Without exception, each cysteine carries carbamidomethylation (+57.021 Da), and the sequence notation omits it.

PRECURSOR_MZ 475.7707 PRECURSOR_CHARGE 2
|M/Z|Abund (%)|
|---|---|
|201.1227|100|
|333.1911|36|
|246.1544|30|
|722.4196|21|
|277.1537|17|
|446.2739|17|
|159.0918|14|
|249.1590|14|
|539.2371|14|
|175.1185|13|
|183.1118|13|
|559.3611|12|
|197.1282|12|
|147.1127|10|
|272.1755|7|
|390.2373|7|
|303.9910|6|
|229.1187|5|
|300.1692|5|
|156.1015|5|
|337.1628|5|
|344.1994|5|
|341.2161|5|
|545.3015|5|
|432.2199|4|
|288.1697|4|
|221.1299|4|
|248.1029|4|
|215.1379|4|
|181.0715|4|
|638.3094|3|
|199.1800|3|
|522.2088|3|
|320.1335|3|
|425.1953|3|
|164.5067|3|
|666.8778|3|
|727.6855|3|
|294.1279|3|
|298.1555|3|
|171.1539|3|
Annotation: 147.1127 y(1) +K; 333.1911 y(2) +W; 446.2739 y(3) +L; 559.3611 y(4) +I; 722.4196 y(5) +Y; 229.1187 b(2) +DL; 201.1227 a(2); 249.1590 internal-LY-CO; 272.1755 internal-LW-CO; 277.1537 internal-LY; 300.1692 internal-LW; 390.2373 internal-LYI; 159.0918 imm. W
Candidate: DLYILWK
Match confidence: high, 99%
Modified residues: none
Calculated mass: 949.5273 Da
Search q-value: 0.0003
Neutral mass: 949.527 Da

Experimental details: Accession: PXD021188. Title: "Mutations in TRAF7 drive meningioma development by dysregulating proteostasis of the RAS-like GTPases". The sample analysed here came from Homo sapiens. Experimental condition: material: primary meningeal cells; extract: tryptic digest, total proteome. The peptides come from proteins digested with trypsin. MS/MS acquired on Q Exactive HF.